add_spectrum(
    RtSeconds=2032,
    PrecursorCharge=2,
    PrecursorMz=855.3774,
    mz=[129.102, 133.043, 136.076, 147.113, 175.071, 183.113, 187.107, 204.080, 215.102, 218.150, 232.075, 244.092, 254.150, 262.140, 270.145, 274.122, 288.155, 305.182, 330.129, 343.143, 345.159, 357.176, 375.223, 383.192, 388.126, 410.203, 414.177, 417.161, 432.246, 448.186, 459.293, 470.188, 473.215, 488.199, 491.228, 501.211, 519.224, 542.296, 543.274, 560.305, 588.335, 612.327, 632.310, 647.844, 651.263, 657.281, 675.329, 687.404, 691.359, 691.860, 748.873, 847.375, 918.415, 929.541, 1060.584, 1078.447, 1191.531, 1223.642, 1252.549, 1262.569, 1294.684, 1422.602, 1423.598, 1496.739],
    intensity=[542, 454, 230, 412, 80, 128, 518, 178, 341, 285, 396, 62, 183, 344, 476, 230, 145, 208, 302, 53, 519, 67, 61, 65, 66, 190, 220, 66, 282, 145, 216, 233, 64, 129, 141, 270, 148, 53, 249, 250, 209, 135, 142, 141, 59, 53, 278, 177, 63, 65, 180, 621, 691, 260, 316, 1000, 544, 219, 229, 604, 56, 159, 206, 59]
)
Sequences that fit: {"SSLC[+57.0215]ALC[+57.0215]AGDDQGLDK": "99%"}
Modifications: carbamidomethylation on C4 and carbamidomethylation on C7
Calculated monoisotopic mass: 1708.7396 Da
Intensity explained: 63%
Bonds covered: 13 of 15
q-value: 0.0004
Measured neutral mass: 1708.740 Da
Order not fixed by the main ion series: G9-D10
Fragment matches: 1078.447 -> y10, 918.415 -> y9, 847.375 -> y8, 1262.569 -> y12, 1191.531 -> y11, 129.102 -> y1-H2O, 345.159 -> internal LC[+57.0215]A, 270.145 -> b3-H2O, 133.043 -> imm. C(cam), 147.113 -> y1, 232.075 -> internal C[+57.0215]A, 262.140 -> y2, 432.246 -> y4, 675.329 -> y6, 501.211 -> b5-H2O, 560.305 -> y5, 543.274 -> y5-NH3, 274.122 -> internal LC[+57.0215], 1423.598 -> y13 iso1, 204.080 -> internal C[+57.0215]A-CO, 1422.602 -> y13, 519.224 -> b5, 288.155 -> b3, 448.186 -> b4, 632.310 -> b6, 491.228 -> a5, 175.071 -> b2, 244.092 -> internal DQ, 375.223 -> y3, 542.296 -> y5-H2O

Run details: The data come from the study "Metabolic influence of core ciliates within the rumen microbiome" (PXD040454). This sample is of Capra hircus origin. Experimental condition: material: rumen fluid. Proteolysis was carried out with trypsin. The instrument was Q Exactive HF.